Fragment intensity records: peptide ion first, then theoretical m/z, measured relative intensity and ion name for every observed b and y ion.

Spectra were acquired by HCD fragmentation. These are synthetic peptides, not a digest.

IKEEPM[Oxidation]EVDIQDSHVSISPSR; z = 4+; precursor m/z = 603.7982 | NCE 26
180.106 ... 4 <y3++>
223.622 ... 6 <y4++>
242.186 ... 47 <b2>
299.166 ... 24 <b5++>
359.204 ... 49 <y3>
371.229 ... 17 <b3>
372.683 ... 82 <b6++>
404.870 ... 6 <y11+++>
437.205 ... 177 <b7++>
441.743 ... 25 <y8++>
442.565 ... 26 <y12+++>
446.236 ... 103 <y4>
480.907 ... 10 <y13+++>
485.259 ... 77 <y9++>
486.739 ... 69 <b8++>
500.271 ... 106 <b4>
513.930 ... 17 <y14+++>
542.773 ... 75 <y10++>
544.252 ... 63 <b9++>
556.944 ... 4 <y15+++>
559.320 ... 28 <y5>
597.324 ... 25 <b5>
600.794 ... 11 <b10++>
605.956 ... 7 <y16+++>
606.802 ... 244 <y11++>
638.307 ... 233 <y17+++>
646.352 ... 147 <y6>
663.344 ... 224 <y12++>
685.330 ... 4 <b18+++>
720.857 ... 1000 <y13++>
724.336 ... 6 <y19+++>
744.360 ... 68 <b6>
745.420 ... 57 <y7>
767.034 ... 116 <y20+++>
770.392 ... 206 <y14++>
834.383 ... 6 <b14++>
834.913 ... 142 <y15++>
873.402 ... 191 <b7>
882.479 ... 24 <y8>
908.431 ... 9 <y16++>
927.433 ... 9 <b16++>
956.957 ... 9 <y17++>
969.511 ... 18 <y9>
972.471 ... 23 <b8>
1084.538 ... 23 <y10>
1087.498 ... 54 <b9>
1212.597 ... 13 <y11>

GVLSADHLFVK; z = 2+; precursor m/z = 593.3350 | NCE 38
147.113 ... 585 <y1>
157.097 ... 751 <b2>
246.181 ... 254 <y2>
270.181 ... 156 <b3>
357.213 ... 47 <b4>
379.713 ... 68 <y6++>
393.250 ... 417 <y3>
415.232 ... 84 <y7++>
458.748 ... 345 <y8++>
506.334 ... 382 <y4>
515.290 ... 72 <y9++>
680.336 ... 154 <b7>
758.420 ... 301 <y6>
793.420 ... 158 <b8>
829.457 ... 353 <y7>
916.489 ... 1000 <y8>
940.489 ... 95 <b9>
1029.573 ... 384 <y9>

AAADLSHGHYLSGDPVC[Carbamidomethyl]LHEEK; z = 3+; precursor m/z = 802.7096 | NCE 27
143.081 ... 237 <b2>
147.113 ... 100 <y1>
214.119 ... 40 <b3>
276.155 ... 69 <y2>
329.146 ... 144 <b4>
405.198 ... 73 <y3>
430.704 ... 183 <b9++>
442.230 ... 55 <b5>
506.250 ... 811 <y8++>
512.236 ... 523 <b10++>
529.262 ... 49 <b6>
542.257 ... 176 <y4>
568.778 ... 362 <b11++>
592.274 ... 89 <y10++>
612.294 ... 221 <b12++>
635.790 ... 58 <y11++>
640.805 ... 78 <b13++>
655.341 ... 54 <y5>
666.321 ... 40 <b7>
692.332 ... 41 <y12++>
698.318 ... 1000 <b14++>
746.844 ... 130 <b15++>
796.379 ... 153 <b16++>
815.372 ... 283 <y6>
842.393 ... 58 <y14++>
860.401 ... 225 <b9>
870.904 ... 90 <y15++>
914.440 ... 69 <y7>
932.936 ... 56 <b18++>
939.434 ... 183 <y16++>
982.950 ... 176 <y17++>
1001.465 ... 50 <b19++>
1011.493 ... 823 <y8>
1023.464 ... 102 <b10>
1039.492 ... 111 <y18++>
1065.987 ... 58 <b20++>
1097.005 ... 148 <y19++>
1130.508 ... 66 <b21++>
1132.524 ... 276 <y20++>
1136.548 ... 41 <b11>
1183.541 ... 263 <y10>
1270.573 ... 367 <y11>
1383.657 ... 85 <y12>
1395.629 ... 225 <b14>

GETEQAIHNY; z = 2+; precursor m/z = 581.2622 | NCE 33
182.081 ... 69 <y1>
187.071 ... 634 <b2>
288.119 ... 176 <b3>
296.124 ... 185 <y2>
417.162 ... 35 <b4>
433.183 ... 1000 <y3>
490.725 ... 25 <b9++>
545.220 ... 20 <b5>
546.267 ... 265 <y4>
616.257 ... 48 <b6>
617.304 ... 387 <y5>
729.341 ... 117 <b7>
745.363 ... 355 <y6>
866.400 ... 22 <b8>
874.405 ... 217 <y7>
975.453 ... 279 <y8>

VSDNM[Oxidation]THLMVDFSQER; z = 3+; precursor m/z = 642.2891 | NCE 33
175.119 ... 253 <y1>
187.108 ... 383 <b2>
302.135 ... 16 <b3>
304.162 ... 53 <y2>
333.664 ... 14 <y5++>
401.163 ... 67 <b7++>
416.178 ... 15 <b4>
432.220 ... 76 <y3>
457.705 ... 47 <b8++>
519.252 ... 347 <y4>
523.226 ... 31 <b9++>
563.213 ... 14 <b5>
630.273 ... 21 <b11++>
631.303 ... 222 <y10++>
666.321 ... 700 <y5>
681.827 ... 106 <y11++>
755.345 ... 115 <y12++>
781.348 ... 731 <y6>
801.320 ... 71 <b7>
812.366 ... 277 <y13++>
869.880 ... 407 <y14++>
875.874 ... 40 <b15++>
880.416 ... 567 <y7>
913.396 ... 1000 <y15++>
914.404 ... 690 <b8>
1011.456 ... 769 <y8>
1045.444 ... 84 <b9>
1124.541 ... 456 <y9>
1144.513 ... 16 <b10>
1259.539 ... 17 <b11>
1261.599 ... 186 <y10>
1362.647 ... 84 <y11>

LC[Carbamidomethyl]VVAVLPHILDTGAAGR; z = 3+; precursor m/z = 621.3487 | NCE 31
175.119 ... 81 <y1>
274.122 ... 1000 <b2>
373.190 ... 369 <b3>
505.773 ... 248 <y10++>
532.284 ... 202 <y6>
543.296 ... 39 <b5>
554.299 ... 826 <y11++>
610.841 ... 164 <y12++>
642.364 ... 145 <b6>
647.311 ... 113 <y7>
660.375 ... 99 <y13++>
695.894 ... 410 <y14++>
745.428 ... 403 <y15++>
760.395 ... 273 <y8>
794.962 ... 281 <y16++>
873.479 ... 233 <y9>
874.977 ... 66 <y17++>
1010.538 ... 94 <y10>
1107.591 ... 632 <y11>

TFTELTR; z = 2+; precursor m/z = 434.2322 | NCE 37
175.119 ... 350 <y1>
249.123 ... 113 <b2>
276.167 ... 122 <y2>
350.171 ... 6 <b3>
389.251 ... 330 <y3>
518.293 ... 275 <y4>
619.341 ... 1000 <y5>
766.409 ... 82 <y6>

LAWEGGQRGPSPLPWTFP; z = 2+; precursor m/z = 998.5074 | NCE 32
116.071 ... 169 <y1>
263.139 ... 241 <y2>
371.208 ... 125 <b3>
500.250 ... 47 <b4>
647.319 ... 156 <y5>
675.352 ... 120 <b13++>
723.878 ... 74 <b14++>
867.442 ... 138 <b16++>
898.453 ... 138 <b8>
955.474 ... 52 <b9>
1139.559 ... 237 <b11>
1236.612 ... 55 <b12>
1349.696 ... 1000 <b13>

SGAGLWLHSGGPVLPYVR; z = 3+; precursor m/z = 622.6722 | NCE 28
145.061 ... 324 <b2>
175.119 ... 176 <y1>
216.098 ... 190 <b3>
267.655 ... 295 <y4++>
273.119 ... 135 <b4>
386.203 ... 103 <b5>
422.258 ... 111 <y7++>
534.303 ... 1000 <y4>
560.780 ... 128 <b12++>
572.283 ... 251 <b6>
591.325 ... 335 <y11++>
610.315 ... 109 <b13++>
647.388 ... 270 <y5>
647.867 ... 207 <y12++>
685.367 ... 64 <b7>
740.907 ... 573 <y13++>
825.959 ... 598 <y15++>
843.509 ... 122 <y7>
861.478 ... 199 <y16++>
889.989 ... 77 <y17++>
957.552 ... 104 <y9>
1023.501 ... 162 <b11>
1044.584 ... 167 <y10>
1181.643 ... 63 <y11>
1219.622 ... 98 <b13>

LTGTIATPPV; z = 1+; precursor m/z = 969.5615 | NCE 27
215.139 ... 57 <y2>
272.160 ... 4 <b3>
312.192 ... 1000 <y3>
373.208 ... 28 <b4>
413.239 ... 99 <y4>
484.277 ... 7 <y5>
486.292 ... 24 <b5>
557.329 ... 32 <b6>
597.361 ... 3 <y6>
658.377 ... 116 <b7>
755.430 ... 26 <y8>
852.483 ... 2 <b9>

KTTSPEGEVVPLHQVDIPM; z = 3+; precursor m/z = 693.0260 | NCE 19
150.058 ... 3 <y1>
247.111 ... 926 <y2>
360.195 ... 13 <y3>
415.698 ... 4 <b8++>
418.230 ... 4 <b4>
465.232 ... 16 <b9++>
514.767 ... 16 <b10++>
525.276 ... 10 <y9++>
644.325 ... 5 <b6>
688.364 ... 4 <b13++>
688.866 ... 3 <y12++>
752.394 ... 18 <b14++>
801.928 ... 28 <b15++>
830.389 ... 11 <b8>
859.441 ... 182 <b16++>
915.983 ... 1000 <b17++>
929.457 ... 26 <b9>
1028.526 ... 19 <b10>
1049.545 ... 22 <y9>
1148.613 ... 2 <y10>
1238.663 ... 2 <b12>
1375.722 ... 2 <b13>
1376.724 ... 1 <y12>